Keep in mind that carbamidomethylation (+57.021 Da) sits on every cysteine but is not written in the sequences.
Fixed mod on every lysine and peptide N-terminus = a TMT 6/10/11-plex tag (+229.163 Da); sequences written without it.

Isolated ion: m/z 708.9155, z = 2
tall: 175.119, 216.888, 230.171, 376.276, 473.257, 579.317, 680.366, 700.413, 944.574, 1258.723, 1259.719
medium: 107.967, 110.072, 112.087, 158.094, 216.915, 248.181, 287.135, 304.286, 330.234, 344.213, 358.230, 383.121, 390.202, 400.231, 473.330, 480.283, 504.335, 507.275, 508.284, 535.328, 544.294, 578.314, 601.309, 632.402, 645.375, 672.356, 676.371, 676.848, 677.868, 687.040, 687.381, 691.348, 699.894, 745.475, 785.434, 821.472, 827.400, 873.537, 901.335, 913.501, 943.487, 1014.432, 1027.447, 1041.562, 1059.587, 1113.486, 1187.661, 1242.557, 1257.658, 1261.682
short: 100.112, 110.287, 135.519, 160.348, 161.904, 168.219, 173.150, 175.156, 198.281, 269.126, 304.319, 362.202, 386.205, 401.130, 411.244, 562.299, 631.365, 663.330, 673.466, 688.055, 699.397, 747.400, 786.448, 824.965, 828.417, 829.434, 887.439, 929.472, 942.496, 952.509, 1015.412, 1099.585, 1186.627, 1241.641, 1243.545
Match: QDAQLQQK (prob. 0.99)
Modifications: only the fixed ones | Chemical formula: C55[13C]8H107N15[15N]2O19 | Calculated monoisotopic mass: 1415.8138 Da | Precursor error: +1.9 ppm | Backbone bonds with an ion: 7 of 7 | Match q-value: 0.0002 | Protein: Golgin B1 (Golgb1, G3V6A8) | Residues: 70-77 | Measured neutral mass: 1415.816 Da | Order not fixed by the main ion series: none
Peaks accounted for: cleaved tag (230.171); b2 (473.257); y1 (376.276); y6 (944.574); parent-17^2 (700.413); b4 (672.356); y7 (1059.587); b1 (358.230); y3 (632.402); y2 (504.335); b5 (785.434); y4 (745.475); b3 (544.294); a1 (330.234); b6 (913.501); b7 (1041.562); y5 (873.537)

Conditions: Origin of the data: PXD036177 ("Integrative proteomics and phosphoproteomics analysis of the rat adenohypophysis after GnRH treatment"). Taxonomy: Rattus norvegicus. Conditions of this sample: material: adenohypophysis; multiplexed conditions: negative control and GnRH (gonadorelin) treated. The digestion used trypsin. Note that the data were acquired on Q Exactive HF with HCD fragmentation.